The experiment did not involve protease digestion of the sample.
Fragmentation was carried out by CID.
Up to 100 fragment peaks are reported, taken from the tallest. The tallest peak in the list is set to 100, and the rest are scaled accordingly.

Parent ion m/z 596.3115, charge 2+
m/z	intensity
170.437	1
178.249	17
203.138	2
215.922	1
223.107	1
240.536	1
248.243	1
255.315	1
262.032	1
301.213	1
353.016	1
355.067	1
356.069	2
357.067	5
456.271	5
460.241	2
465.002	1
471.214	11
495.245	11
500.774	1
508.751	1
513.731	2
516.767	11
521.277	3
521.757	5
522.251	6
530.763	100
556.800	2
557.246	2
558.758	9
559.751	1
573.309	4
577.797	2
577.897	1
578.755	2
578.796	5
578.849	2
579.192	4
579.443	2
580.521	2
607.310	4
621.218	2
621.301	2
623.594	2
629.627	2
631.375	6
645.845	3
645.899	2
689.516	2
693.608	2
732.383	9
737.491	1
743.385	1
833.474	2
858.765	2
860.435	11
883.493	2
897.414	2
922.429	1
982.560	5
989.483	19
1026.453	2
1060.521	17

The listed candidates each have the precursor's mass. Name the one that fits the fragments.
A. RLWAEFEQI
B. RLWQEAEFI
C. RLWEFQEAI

Candidate C. Per candidate, the matched b and y ions number 4 for A, 4 for B and 11 for C.

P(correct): 99%
Fragment annotation: 203.138 is y2 | 460.241 is y4 | 607.310 is y5 | 922.429 is y7 | 456.271 is b3 | 732.383 is b5 | 860.435 is b6 | 989.483 is b7 | 495.245 is b7++ | 1060.521 is b8 | 530.763 is b8++ | 521.757 is b8-H2O++ | 522.251 is b8-NH3++